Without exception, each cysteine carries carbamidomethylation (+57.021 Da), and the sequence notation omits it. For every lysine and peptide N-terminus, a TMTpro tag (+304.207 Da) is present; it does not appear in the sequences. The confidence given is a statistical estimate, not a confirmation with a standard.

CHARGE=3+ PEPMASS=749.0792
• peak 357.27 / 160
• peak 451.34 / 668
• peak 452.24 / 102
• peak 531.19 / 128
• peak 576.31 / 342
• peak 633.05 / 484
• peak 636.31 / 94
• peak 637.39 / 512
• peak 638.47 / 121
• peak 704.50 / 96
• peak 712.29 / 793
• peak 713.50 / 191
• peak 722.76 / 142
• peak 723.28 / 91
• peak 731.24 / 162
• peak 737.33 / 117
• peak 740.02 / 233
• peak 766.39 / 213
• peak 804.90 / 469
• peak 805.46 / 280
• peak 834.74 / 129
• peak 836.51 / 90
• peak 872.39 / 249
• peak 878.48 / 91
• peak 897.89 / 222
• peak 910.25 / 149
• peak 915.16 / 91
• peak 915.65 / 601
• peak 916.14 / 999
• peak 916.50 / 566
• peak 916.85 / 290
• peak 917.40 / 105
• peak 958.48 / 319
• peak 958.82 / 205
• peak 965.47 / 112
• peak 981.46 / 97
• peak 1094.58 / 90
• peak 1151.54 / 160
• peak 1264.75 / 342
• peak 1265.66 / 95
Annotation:
451.34,y1
452.24,y1 13C
576.31,y8^2+ or b8^2+
633.05,b9^2+
636.31,b3
637.39,y3
638.47,y3 13C
723.28,b4
766.39,y4
804.90,b12^2+
836.51,b5
897.89,b14^2+
965.47,b6
981.46,y6
1094.58,y7 or b7
1151.54,y8 or b8
1264.75,b9
1265.66,b9 13C
Likeliest peptide: IFASIEEGISQEN[Deamidated]AK
Assignment confidence: 0.95
Alternative assignments: n/a
Modifications: deamidation on N13 | Error: +1.0 ppm | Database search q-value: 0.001 | Measured neutral mass: 2244.216 Da

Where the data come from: Sample species: Streptomyces formicae. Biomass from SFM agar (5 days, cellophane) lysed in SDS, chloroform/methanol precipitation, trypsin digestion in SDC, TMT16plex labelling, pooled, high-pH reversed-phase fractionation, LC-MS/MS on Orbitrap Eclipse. Recorded for this sample: material: whole-cell biomass; medium: SFM agar; time: 5 days growth. Digested with trypsin. Which instrument and fragmentation? Orbitrap Eclipse and CID. Fragment tolerance: 0.5 m/z.